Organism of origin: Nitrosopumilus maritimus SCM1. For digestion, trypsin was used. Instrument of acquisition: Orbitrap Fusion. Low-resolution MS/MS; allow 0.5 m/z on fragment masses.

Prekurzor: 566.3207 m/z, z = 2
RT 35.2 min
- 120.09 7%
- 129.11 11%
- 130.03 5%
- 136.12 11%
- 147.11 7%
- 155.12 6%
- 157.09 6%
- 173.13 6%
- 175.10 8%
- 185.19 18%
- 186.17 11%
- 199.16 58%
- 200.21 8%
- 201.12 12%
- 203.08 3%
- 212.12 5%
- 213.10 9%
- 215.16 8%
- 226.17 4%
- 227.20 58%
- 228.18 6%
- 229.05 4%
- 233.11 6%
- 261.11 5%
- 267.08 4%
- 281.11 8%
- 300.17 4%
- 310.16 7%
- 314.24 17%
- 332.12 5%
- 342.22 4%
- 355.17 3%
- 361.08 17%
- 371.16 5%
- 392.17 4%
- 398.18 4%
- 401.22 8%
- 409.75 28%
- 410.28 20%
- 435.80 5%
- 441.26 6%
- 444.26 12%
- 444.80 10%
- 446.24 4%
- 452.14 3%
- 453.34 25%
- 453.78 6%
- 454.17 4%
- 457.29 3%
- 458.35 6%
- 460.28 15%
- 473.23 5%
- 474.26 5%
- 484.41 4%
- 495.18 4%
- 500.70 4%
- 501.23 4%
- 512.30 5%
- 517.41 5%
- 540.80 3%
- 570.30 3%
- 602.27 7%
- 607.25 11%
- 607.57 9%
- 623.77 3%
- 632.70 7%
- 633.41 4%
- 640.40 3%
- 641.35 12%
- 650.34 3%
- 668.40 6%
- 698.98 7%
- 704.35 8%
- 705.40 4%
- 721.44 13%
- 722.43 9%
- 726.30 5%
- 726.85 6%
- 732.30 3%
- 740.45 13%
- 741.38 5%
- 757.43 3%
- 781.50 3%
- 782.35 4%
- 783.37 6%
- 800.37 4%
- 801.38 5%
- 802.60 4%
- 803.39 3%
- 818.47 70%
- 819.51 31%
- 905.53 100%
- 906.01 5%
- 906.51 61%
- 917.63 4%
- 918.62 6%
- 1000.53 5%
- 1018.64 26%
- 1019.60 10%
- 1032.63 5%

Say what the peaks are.
m/z 120.09: immonium F
m/z 157.09: y1-H2O
m/z 175.10: y1
m/z 199.16: a2
m/z 227.20: b2
m/z 314.24: b3
m/z 361.08: y5^2 or y2
m/z 409.75: y6^2
m/z 444.26: y7-H2O^2
m/z 453.34: y7^2
m/z 460.28: y3
m/z 607.25: y4
m/z 704.35: y5-NH3
m/z 705.40: y5-NH3 13C
m/z 721.44: y5
m/z 818.47: y6
m/z 819.51: y6 13C
m/z 905.53: y7
m/z 1000.53: y8-H2O
m/z 1018.64: y8
m/z 1019.60: y8 13C

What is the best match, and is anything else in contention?
ILSPNFVWR
Probability: 0.99

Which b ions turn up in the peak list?
b2 and b3.

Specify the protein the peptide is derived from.
Formyl transferase domain protein (Nmar_0223, A9A2Z1), residues 179 to 187.

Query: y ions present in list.
y1, y3, y4, y5, y6, y7 and y8.